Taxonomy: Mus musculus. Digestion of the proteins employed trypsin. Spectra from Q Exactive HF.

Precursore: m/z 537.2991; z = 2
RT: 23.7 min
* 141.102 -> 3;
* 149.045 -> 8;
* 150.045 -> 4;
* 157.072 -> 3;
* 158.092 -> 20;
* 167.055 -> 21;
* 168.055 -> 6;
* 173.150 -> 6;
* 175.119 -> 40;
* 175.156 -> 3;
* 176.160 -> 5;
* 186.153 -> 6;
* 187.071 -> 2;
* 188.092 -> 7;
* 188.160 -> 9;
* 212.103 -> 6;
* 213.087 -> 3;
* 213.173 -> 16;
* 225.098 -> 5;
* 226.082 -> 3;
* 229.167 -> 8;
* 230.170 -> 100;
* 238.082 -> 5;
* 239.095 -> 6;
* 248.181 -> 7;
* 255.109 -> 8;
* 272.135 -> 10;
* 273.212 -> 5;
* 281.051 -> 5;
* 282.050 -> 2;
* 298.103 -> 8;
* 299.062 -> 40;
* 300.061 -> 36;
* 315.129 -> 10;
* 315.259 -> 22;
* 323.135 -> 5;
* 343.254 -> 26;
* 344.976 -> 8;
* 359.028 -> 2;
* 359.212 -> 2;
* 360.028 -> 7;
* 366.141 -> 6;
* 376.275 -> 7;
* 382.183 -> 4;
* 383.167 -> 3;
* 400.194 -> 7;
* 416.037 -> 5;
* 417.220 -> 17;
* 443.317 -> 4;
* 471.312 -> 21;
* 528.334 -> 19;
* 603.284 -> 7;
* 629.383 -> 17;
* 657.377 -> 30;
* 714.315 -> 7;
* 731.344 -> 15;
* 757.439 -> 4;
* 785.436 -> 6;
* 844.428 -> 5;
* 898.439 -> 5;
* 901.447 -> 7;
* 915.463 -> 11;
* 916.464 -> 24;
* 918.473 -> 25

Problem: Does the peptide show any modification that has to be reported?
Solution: Yes. Modification list: a TMT 6/10/11-plex tag on the N-terminus.

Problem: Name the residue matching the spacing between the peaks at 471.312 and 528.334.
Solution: It works out to 57.022, which fits glycine (G) (residue mass 57.021).

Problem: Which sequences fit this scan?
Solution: {"[TMT6plex]-IQGEQNR": "99%"}

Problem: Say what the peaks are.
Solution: 175.119 y1+, 417.220 y3+, 603.284 y5+, 731.344 y6+, 343.254 b1+, 471.312 b2+, 528.334 b3+, 657.377 b4+, 785.436 b5+, 158.092 y1-NH3+, 272.135 y2-NH3+, 400.194 y3-NH3+, 714.315 y6-NH3+, 315.259 a1+, 443.317 a2+, 629.383 a4+, 757.439 a5+, 315.129 internal-QGE, 230.170 intact tag